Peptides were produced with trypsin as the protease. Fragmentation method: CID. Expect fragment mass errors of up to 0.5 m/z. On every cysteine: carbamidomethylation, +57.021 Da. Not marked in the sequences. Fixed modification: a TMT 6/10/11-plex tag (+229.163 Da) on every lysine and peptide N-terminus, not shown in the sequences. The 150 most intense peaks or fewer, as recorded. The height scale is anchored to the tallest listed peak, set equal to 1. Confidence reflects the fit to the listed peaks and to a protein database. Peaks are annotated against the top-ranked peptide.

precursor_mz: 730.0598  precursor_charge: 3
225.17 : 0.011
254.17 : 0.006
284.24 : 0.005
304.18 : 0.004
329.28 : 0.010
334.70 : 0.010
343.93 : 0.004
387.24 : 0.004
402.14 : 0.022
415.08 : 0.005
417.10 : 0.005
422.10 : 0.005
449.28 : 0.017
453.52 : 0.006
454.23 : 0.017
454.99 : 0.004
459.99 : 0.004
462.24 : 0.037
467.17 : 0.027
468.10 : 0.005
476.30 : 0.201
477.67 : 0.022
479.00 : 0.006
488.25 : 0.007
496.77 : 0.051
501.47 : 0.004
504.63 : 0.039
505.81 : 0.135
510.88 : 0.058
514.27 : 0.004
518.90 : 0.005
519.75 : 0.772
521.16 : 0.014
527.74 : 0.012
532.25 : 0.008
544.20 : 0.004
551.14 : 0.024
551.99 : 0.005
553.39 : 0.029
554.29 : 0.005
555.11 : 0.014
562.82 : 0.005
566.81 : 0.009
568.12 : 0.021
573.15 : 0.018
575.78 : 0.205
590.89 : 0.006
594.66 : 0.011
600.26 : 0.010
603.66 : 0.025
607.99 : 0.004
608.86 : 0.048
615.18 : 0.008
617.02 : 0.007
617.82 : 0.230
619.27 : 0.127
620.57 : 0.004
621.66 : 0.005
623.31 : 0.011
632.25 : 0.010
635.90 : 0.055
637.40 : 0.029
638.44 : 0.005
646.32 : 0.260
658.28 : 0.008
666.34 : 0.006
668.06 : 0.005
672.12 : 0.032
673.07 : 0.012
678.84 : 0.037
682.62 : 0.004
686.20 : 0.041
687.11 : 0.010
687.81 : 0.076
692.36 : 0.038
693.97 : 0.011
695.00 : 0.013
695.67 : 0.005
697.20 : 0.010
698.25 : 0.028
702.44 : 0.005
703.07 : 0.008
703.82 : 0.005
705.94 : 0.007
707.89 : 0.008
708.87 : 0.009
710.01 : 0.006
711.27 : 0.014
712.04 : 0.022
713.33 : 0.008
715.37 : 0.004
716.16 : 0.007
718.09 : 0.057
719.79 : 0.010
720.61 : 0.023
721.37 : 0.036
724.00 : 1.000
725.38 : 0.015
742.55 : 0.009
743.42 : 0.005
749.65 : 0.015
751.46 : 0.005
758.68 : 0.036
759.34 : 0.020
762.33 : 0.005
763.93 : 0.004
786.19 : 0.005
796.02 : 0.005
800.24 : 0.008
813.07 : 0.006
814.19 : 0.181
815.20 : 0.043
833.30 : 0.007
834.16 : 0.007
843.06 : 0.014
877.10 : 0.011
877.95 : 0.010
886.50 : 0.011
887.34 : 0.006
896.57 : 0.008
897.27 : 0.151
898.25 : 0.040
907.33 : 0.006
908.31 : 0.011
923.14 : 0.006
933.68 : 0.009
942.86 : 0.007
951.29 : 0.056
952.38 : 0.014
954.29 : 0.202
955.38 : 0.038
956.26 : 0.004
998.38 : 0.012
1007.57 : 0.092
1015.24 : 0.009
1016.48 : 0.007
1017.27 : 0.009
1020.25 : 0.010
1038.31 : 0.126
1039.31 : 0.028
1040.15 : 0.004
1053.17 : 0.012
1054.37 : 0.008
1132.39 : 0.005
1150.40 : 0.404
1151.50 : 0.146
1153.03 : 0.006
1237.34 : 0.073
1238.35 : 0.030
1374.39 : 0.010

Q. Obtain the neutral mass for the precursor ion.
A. M = (m/z − 1.00728) × 3 = 2187.158 Da.

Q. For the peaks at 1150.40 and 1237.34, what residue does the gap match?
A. With a residue mass of 87.03, serine (S) matches the gap of 86.94.

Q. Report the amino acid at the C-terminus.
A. R (arginine).

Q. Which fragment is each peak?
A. b7^2+ at 476.30; y10^2+ at 477.67; b8^2+ at 519.75; b9^2+ at 568.12; y12^2+ at 575.78; b10^2+ at 617.82; y13^2+ at 619.27; b11^2+ at 646.32; y6 at 672.12; y6 13C at 673.07; y14-H2O^2+ at 678.84; b5 at 686.20; b5 13C at 687.11; y14^2+ at 687.81; b13-H2O^2+ at 721.37; precursor-H2O^3+ at 724.00; b14^2+ at 758.68; b6 at 814.19; b6 13C at 815.20; y9 at 897.27; y9 13C at 898.25; y10 at 954.29; y10 13C at 955.38; b19^2+ at 1007.57; b8 at 1038.31; b8 13C at 1039.31; y12 at 1150.40; y12 13C at 1151.50; y13 at 1237.34; y13 13C at 1238.35

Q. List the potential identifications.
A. GQGTLQHSPVGPAGPASIER
Est. probability: 99%

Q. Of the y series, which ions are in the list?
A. y6, y9, y10, y12, y13 and y14.

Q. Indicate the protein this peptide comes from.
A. BetaCstF-64 variant 3 (Cstf2, B3V097), residues 295 to 314.

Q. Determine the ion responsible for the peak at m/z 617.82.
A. That peak, m/z 617.82, is b10^2+: the first 10 residues (GQGTLQHSPV), charge 2+.